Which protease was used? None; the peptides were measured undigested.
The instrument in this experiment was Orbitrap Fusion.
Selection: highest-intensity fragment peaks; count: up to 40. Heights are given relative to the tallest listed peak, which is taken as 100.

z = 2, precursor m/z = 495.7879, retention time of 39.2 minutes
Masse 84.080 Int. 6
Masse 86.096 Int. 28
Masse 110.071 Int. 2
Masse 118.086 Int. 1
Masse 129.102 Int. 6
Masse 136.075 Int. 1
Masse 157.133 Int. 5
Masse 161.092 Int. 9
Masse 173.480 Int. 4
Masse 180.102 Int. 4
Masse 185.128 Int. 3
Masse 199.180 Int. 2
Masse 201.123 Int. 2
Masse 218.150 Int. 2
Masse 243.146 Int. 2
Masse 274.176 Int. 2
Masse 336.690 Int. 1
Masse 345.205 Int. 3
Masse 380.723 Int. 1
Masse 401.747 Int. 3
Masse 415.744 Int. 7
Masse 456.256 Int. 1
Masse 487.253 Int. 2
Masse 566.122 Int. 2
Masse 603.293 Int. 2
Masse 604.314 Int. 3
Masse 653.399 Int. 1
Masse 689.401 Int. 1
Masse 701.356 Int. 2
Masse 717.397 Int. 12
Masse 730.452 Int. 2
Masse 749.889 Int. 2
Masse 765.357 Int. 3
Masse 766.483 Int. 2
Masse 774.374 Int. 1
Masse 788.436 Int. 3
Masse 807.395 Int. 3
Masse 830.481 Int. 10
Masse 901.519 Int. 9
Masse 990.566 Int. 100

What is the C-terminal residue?
Residue: alanine (A).

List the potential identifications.
LM(ox)KNTIIAA (very strong)

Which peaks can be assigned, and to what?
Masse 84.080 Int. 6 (Imm-K-NH3)
Masse 86.096 Int. 28 (Imm-L/I)
Masse 110.071 Int. 2 (?)
Masse 118.086 Int. 1 (?)
Masse 129.102 Int. 6 (?)
Masse 136.075 Int. 1 (?)
Masse 157.133 Int. 5 (?)
Masse 161.092 Int. 9 (y2)
Masse 173.480 Int. 4 (?)
Masse 180.102 Int. 4 (?)
Masse 185.128 Int. 3 (?)
Masse 199.180 Int. 2 (?)
Masse 201.123 Int. 2 (?)
Masse 218.150 Int. 2 (?)
Masse 243.146 Int. 2 (?)
Masse 274.176 Int. 2 (y3)
Masse 336.690 Int. 1 (?)
Masse 345.205 Int. 3 (?)
Masse 380.723 Int. 1 (?)
Masse 401.747 Int. 3 (?)
Masse 415.744 Int. 7 (b7++)
Masse 456.256 Int. 1 (?)
Masse 487.253 Int. 2 (?)
Masse 566.122 Int. 2 (?)
Masse 603.293 Int. 2 (?)
Masse 604.314 Int. 3 (b5)
Masse 653.399 Int. 1 (b6-CH4SO)
Masse 689.401 Int. 1 (a6)
Masse 701.356 Int. 2 (?)
Masse 717.397 Int. 12 (b6)
Masse 730.452 Int. 2 (y7)
Masse 749.889 Int. 2 (?)
Masse 765.357 Int. 3 (?)
Masse 766.483 Int. 2 (b7-CH4SO)
Masse 774.374 Int. 1 (?)
Masse 788.436 Int. 3 (?)
Masse 807.395 Int. 3 (?)
Masse 830.481 Int. 10 (b7)
Masse 901.519 Int. 9 (b8)
Masse 990.566 Int. 100 (p)

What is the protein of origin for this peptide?
Bifunctional methylenetetrahydrofolate dehydrogenase/cyclohydrolase, mitochondrial (MTHFD2, P13995), residues 320 to 328.